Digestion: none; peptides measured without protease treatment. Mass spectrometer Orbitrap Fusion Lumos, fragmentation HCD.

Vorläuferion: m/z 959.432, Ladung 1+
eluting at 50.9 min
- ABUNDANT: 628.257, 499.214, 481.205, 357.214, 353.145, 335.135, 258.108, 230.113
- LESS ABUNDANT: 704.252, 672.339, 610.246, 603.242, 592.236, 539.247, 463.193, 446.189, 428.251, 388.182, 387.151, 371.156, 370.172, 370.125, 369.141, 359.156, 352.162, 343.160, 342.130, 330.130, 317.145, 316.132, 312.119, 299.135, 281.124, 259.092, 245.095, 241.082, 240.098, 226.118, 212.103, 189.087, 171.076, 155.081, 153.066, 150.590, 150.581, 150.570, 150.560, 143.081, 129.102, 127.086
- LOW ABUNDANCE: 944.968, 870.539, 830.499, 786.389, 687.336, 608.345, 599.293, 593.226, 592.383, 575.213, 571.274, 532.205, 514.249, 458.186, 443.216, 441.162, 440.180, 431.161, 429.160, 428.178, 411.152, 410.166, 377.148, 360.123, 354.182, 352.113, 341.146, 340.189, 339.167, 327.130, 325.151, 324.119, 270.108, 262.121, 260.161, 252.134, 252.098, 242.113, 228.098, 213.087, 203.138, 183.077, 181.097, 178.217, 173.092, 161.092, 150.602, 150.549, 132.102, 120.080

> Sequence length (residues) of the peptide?
Number of residues: 9.

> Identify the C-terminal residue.
L/I = leucine or isoleucine.

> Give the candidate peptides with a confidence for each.
[-17.0265]-QASTQEEAL
Probability correct: 99%
Competing matches: none found

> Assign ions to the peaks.
  132.102 y1
  155.081 a2
  183.077 b2
  203.138 y2
  242.113 a3
  270.108 b3
  299.135 STQ-18 internal
  312.119 EEA-18 internal
  317.145 STQ internal
  330.130 EEA internal
  341.146 TQE-18 internal
  343.160 a4
  353.145 b4-18
  359.156 TQE internal
  369.141 QEE-18 internal
  371.156 b4
  387.151 QEE internal
  388.182 ASTQ internal
  443.216 y4-18
  446.189 STQE internal
  458.186 QEEA internal
  481.205 b5-18
  499.214 b5
  571.274 y5-18
  610.246 b6-18
  628.257 b6

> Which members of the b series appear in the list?
b2, b3, b4, b5 and b6.

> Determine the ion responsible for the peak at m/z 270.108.
Ion b3 is the peak at m/z 270.108: the first 3 residues (QAS), charge 1+.

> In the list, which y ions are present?
y1 and y2.

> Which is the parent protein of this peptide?
Aldehyde dehydrogenase family 16 member A1 (ALDH16A1, Q8IZ83), residues 152 to 160.